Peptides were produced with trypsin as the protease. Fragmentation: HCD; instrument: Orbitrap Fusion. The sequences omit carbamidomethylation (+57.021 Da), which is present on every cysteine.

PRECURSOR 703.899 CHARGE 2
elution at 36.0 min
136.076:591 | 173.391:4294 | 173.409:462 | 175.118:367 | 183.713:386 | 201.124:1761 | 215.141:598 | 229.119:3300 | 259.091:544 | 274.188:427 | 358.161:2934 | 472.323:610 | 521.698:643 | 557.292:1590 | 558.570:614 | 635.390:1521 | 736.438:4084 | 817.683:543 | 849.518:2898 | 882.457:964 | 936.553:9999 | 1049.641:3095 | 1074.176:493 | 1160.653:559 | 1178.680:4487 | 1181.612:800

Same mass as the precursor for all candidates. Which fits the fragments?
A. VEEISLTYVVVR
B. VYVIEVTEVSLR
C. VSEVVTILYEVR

The answer is A, VEEISLTYVVVR.

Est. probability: 0.99
Fragment annotation:
y8	936.553
y10	1178.680
y6	736.438
b2	229.119
y9	1049.641
b3	358.161
y7	849.518
a2	201.124
y5	635.390
y4	472.323
internal LT	215.141
imm(Y)	136.076
internal EE	259.091
y2	274.188
y1	175.118